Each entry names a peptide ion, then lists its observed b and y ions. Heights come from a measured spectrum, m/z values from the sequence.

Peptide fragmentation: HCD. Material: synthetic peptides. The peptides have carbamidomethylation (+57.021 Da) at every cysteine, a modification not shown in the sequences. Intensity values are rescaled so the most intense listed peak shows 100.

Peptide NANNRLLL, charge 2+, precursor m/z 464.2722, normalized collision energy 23
132.102, 29 = y1; 186.087, 36 = b2; 245.186, 23 = y2; 285.641, 7 = b5++; 300.130, 2 = b3; 342.183, 34 = b6++
398.725, 31 = b7++; 407.251, 7 = y7++; 514.371, 6 = y4; 570.274, 12 = b5; 628.414, 21 = y5; 683.358, 60 = b6
742.457, 100 = y6; 796.442, 38 = b7; 813.494, 11 = y7

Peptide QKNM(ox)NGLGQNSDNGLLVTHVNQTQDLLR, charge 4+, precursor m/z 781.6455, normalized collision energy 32
175.119, 41 = y1; 257.161, 13 = b2; 288.203, 6 = y2; 345.155, 8 = b6++; 401.287, 36 = y3; 430.208, 8 = b8++
516.314, 7 = y4; 518.239, 14 = b4; 551.259, 9 = b10++; 612.328, 48 = y10++; 644.373, 10 = y5; 662.852, 47 = y11++
712.386, 41 = y12++; 745.420, 24 = y6; 768.928, 80 = y13++; 802.388, 12 = b7; 853.981, 53 = y15++; 859.409, 13 = b8
873.479, 22 = y7; 911.003, 33 = y16++; 968.516, 34 = y17++; 987.522, 100 = y8; 1012.032, 45 = y18++; 1069.053, 34 = y19++
1086.590, 54 = y9; 1223.649, 45 = y10; 1324.697, 52 = y11; 1423.765, 13 = y12

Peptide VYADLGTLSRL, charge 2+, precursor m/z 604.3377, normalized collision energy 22
132.102, 1 = y1; 263.139, 54 = b2; 288.203, 5 = y2; 334.176, 17 = b3; 375.235, 12 = y3; 380.240, 1 = y7++
449.203, 17 = b4; 473.272, 4 = y9++; 488.319, 10 = y4; 538.790, 15 = b10++; 554.803, 13 = y10++; 562.287, 28 = b5
589.367, 15 = y5; 619.309, 7 = b6; 646.388, 76 = y6; 720.356, 3 = b7; 759.472, 23 = y7; 833.440, 4 = b8
874.499, 30 = y8; 920.472, 1 = b9; 945.536, 100 = y9; 1076.573, 1 = b10; 1108.600, 8 = y10

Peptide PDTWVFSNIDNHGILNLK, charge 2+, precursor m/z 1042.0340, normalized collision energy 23
374.240, 48 = y3; 487.324, 61 = y4; 500.214, 19 = b4; 599.282, 82 = b5; 657.429, 28 = y6; 746.351, 53 = b6
792.431, 26 = y14++; 794.488, 16 = y7; 833.383, 17 = b7; 908.531, 65 = y8; 912.439, 24 = b16++; 935.994, 100 = y16++
968.981, 49 = b17++; 1023.558, 74 = y9; 1175.537, 26 = b10; 1250.685, 27 = y11; 1337.717, 29 = y12; 1484.786, 69 = y13

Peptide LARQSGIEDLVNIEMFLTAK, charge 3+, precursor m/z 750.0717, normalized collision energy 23
147.113, 7 = y1; 185.128, 2 = b2; 218.150, 12 = y2; 319.198, 24 = y3; 363.716, 2 = b7++; 428.238, 6 = b8++
432.282, 16 = y4; 476.762, 5 = y8++; 485.751, 73 = b9++; 533.784, 22 = y9++; 542.293, 100 = b10++; 579.350, 17 = y5
583.318, 18 = y10++; 591.828, 64 = b11++; 613.342, 2 = b6; 648.849, 61 = b12++; 697.373, 4 = y12++; 705.391, 47 = b13++
710.391, 30 = y6; 726.426, 9 = b7; 761.895, 2 = y13++; 769.912, 17 = b14++; 835.433, 8 = b15++; 839.433, 97 = y7
846.948, 4 = y15++; 855.468, 12 = b8; 908.967, 9 = b16++; 952.517, 32 = y8; 965.509, 5 = b17++; 970.495, 31 = b9
1016.033, 3 = b18++; 1066.560, 97 = y9; 1083.579, 31 = b10; 1165.629, 27 = y10; 1182.648, 18 = b11; 1278.713, 2 = y11
1296.691, 6 = b12

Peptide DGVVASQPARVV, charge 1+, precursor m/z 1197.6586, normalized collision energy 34
272.124, 14 = b3; 371.193, 10 = b4; 373.256, 3 = y3; 442.230, 10 = b5; 444.293, 1 = y4; 529.262, 5 = b6
541.346, 15 = y5; 657.320, 4 = b7; 669.404, 3 = y6; 754.373, 1 = b8; 756.436, 3 = y7; 827.473, 3 = y8
926.542, 2 = y9; 981.511, 12 = b10; 1025.610, 1 = y10; 1080.580, 5 = b11; 1082.632, 100 = y11

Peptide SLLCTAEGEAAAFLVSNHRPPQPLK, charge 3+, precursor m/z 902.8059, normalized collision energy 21
147.113, 3 = y1; 201.123, 54 = b2; 314.207, 39 = b3; 357.250, 2 = y3; 474.238, 24 = b4; 575.286, 13 = b5
587.328, 3 = y10++; 646.323, 12 = b6; 679.414, 2 = y6; 693.404, 3 = y12++; 775.365, 12 = b7; 802.457, 6 = y14++
832.387, 10 = b8; 837.976, 9 = y15++; 873.494, 22 = y16++; 938.015, 51 = y17++; 961.430, 3 = b9; 966.526, 84 = y18++
1014.502, 4 = b19++; 1031.047, 68 = y19++; 1066.566, 69 = y20++; 1117.090, 100 = y21++; 1197.105, 94 = y22++; 1253.647, 30 = y23++

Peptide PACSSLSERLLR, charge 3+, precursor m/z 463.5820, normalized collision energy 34
169.097, 13 = b2; 175.119, 16 = y1; 279.198, 3 = y4++; 288.203, 1 = y2; 329.128, 3 = b3; 343.719, 1 = y5++
387.235, 2 = y6++; 401.287, 2 = y3; 416.160, 1 = b4; 443.777, 2 = y7++; 487.293, 6 = y8++; 494.729, 1 = b9++
503.192, 1 = b5; 530.809, 24 = y9++; 551.271, 1 = b10++; 557.388, 1 = y4; 610.824, 76 = y10++; 646.343, 100 = y11++
773.463, 1 = y6; 1060.611, 1 = y9

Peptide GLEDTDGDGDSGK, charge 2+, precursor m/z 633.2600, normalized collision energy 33
147.113, 11 = y1; 171.113, 100 = b2; 204.134, 16 = y2; 291.166, 44 = y3; 300.155, 11 = b3; 406.193, 8 = y4
463.215, 50 = y5; 516.230, 6 = b5; 578.242, 16 = y6; 635.263, 88 = y7; 750.290, 67 = y8; 851.338, 73 = y9
966.365, 90 = y10; 1095.407, 73 = y11

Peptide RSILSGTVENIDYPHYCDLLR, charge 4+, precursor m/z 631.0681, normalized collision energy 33
175.119, 55 = y1; 357.224, 20 = b3; 358.208, 21 = b7++; 401.287, 20 = y3; 470.309, 38 = b4; 488.737, 53 = y7++
537.263, 92 = y8++; 557.341, 27 = b5; 614.362, 45 = b6; 618.795, 38 = y9++; 676.309, 67 = y10++; 715.410, 100 = b7
732.851, 38 = y11++; 789.872, 62 = y12++; 814.478, 62 = b8; 839.408, 39 = y6; 854.393, 38 = y13++; 976.467, 25 = y7
1057.564, 19 = b10; 1073.520, 83 = y8

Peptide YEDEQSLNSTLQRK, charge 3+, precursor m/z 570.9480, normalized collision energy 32
147.113, 16 = y1; 293.113, 47 = b2; 303.214, 14 = y2; 323.206, 5 = y5++; 408.140, 16 = b3; 423.743, 9 = y7++
431.272, 22 = y3; 480.285, 5 = y8++; 523.801, 26 = y9++; 544.357, 25 = y4; 587.831, 18 = y10++; 645.404, 28 = y5
652.352, 29 = y11++; 665.241, 4 = b5; 709.865, 100 = y12++; 732.436, 49 = y6; 752.273, 7 = b6; 774.387, 43 = y13++
846.479, 84 = y7; 959.563, 26 = y8; 1046.595, 49 = y9; 1174.654, 6 = y10

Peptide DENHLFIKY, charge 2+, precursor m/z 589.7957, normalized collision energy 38
182.081, 20 = y1; 245.077, 10 = b2; 310.176, 40 = y2; 359.120, 3 = b3; 410.739, 1 = y6++; 423.260, 3 = y3
496.179, 88 = b4; 532.282, 1 = y8++; 570.329, 3 = y4; 609.263, 100 = b5; 683.413, 2 = y5; 756.331, 73 = b6
820.472, 1 = y6; 869.415, 11 = b7; 934.515, 1 = y7

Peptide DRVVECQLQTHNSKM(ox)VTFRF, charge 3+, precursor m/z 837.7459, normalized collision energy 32
166.086, 1 = y1; 272.135, 3 = b2; 300.161, 1 = b5++; 322.187, 3 = y2; 371.204, 2 = b3; 380.176, 3 = b6++
444.206, 4 = b7++; 469.256, 4 = y3; 470.272, 7 = b4; 500.748, 4 = b8++; 570.303, 7 = y4; 573.292, 3 = y9++
599.315, 13 = b5; 615.301, 3 = b10++; 641.822, 7 = y10++; 669.372, 6 = y5; 683.830, 9 = b11++; 692.346, 6 = y11++
740.852, 14 = b12++; 756.375, 3 = y12++; 759.345, 5 = b6; 784.368, 6 = b13++; 812.917, 2 = y13++; 816.407, 100 = y6
848.415, 8 = b14++; 887.404, 16 = b7; 944.502, 2 = y7; 956.961, 1 = y15++; 971.467, 1 = b16++; 1000.488, 11 = b8
1021.483, 1 = y16++; 1021.991, 2 = b17++; 1031.534, 6 = y8; 1071.017, 2 = y17++; 1128.547, 9 = b9; 1145.577, 8 = y9
1229.594, 8 = b10; 1282.636, 2 = y10; 1383.684, 1 = y11

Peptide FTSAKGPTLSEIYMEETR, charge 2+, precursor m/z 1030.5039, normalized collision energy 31
175.119, 7 = y1; 249.123, 11 = b2; 276.167, 14 = y2; 336.155, 7 = b3; 405.209, 6 = y3; 407.193, 7 = b4
534.252, 4 = y4; 535.287, 9 = b5; 592.309, 21 = b6; 665.292, 6 = y5; 734.853, 1 = y12++; 827.411, 27 = y14++
828.356, 10 = y6; 862.930, 10 = y15++; 903.493, 3 = b9; 906.446, 10 = y16++; 941.440, 10 = y7; 956.970, 4 = y17++
1070.482, 8 = y8; 1119.568, 2 = b11; 1157.514, 26 = y9; 1232.652, 1 = b12; 1270.598, 9 = y10; 1371.646, 5 = y11
1468.699, 47 = y12; 1525.720, 100 = y13; 1653.815, 10 = y14; 1724.852, 2 = y15; 1811.884, 2 = y16